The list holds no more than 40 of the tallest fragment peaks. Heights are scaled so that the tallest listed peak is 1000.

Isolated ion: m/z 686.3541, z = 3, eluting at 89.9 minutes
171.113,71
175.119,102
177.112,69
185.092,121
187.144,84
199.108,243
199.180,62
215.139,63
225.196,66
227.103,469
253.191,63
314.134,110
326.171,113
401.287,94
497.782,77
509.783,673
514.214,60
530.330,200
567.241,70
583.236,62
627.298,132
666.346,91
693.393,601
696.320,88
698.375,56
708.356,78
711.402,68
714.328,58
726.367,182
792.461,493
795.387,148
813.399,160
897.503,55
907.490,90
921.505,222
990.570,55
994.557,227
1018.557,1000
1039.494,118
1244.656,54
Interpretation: GPTEQ[+0.9840]LVSPEPEVYEILR - confident
Formula: C92H145N21O32
Error: +2.0 ppm
Matched intensity: 82%
Organism: Homo sapiens
Observed mass: 2056.040 Da
Order not shown by the fragments: G1-Q5, P9-E10
Fragment matches:
ion	m/z
y8	1018.557
y8++	509.783
y5	693.393
y6	792.461
int PE	227.103
int PT	199.108
y7	921.505
y4	530.330
b7	726.367
b8	813.399
b8-H2O	795.387
b6	627.298
int SP	185.092
b10	1039.494
int PEV	326.171
int SPE	314.134
y1	175.119
y3	401.287
y11++	666.346
b7-H2O	708.356
int PT-CO	171.113
b5	514.214
a7	698.375
y10	1244.656

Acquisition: Organism: Homo sapiens. Digestion enzyme: trypsin. MS2 fragmentation method: HCD.